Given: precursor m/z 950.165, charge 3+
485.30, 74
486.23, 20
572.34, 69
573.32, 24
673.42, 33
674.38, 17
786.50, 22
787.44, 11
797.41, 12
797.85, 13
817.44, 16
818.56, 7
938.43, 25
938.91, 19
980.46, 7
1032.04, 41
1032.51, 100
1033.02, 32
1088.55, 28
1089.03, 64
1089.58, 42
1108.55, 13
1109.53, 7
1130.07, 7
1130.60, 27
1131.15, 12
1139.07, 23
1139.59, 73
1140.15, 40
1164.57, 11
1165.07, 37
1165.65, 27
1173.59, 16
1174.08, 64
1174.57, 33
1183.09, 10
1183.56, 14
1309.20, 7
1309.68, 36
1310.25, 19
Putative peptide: (tmtpro)-YSYVYQGNSQVLDQILTSPGVGR
Posterior probability: 90%
Modified residues: a TMTpro tag on the N-terminus; Elemental formula: C121[13C]7H199N31[15N]2O40; Theoretical neutral mass: 2847.4728 Da; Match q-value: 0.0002; From protein: Putative large secreted protein (KY5_1825, A0A291Q5T2); Organism: Streptomyces formicae; Order not shown by the fragments: Y1-V4, N8-V11, L12-I15, P19-V21, G22-R23
Identified fragments: 485.30 y5 | 486.23 y5 iso1 | 572.34 y6 | 573.32 y6 iso1 | 673.42 y7 | 674.38 y7 iso1 | 786.50 y8 | 787.44 y8 iso1 | 797.85 b11²⁺ | 817.44 b4 | 818.56 b4 iso1 | 980.46 b5 | 1032.51 b15²⁺ | 1089.03 b16²⁺ | 1108.55 b6 | 1109.53 b6 iso1 | 1130.07 b17-H2O²⁺ | 1165.65 b7 | 1173.59 b18-H2O²⁺ | 1183.09 b18²⁺ or y22-NH3²⁺ | 1309.68 b21²⁺

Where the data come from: The origin of the sample is Streptomyces formicae. The sample was digested using trypsin. Fragmentation by CID; spectra measured on Orbitrap Eclipse. The fragment scans are low resolution (about ±0.5 m/z).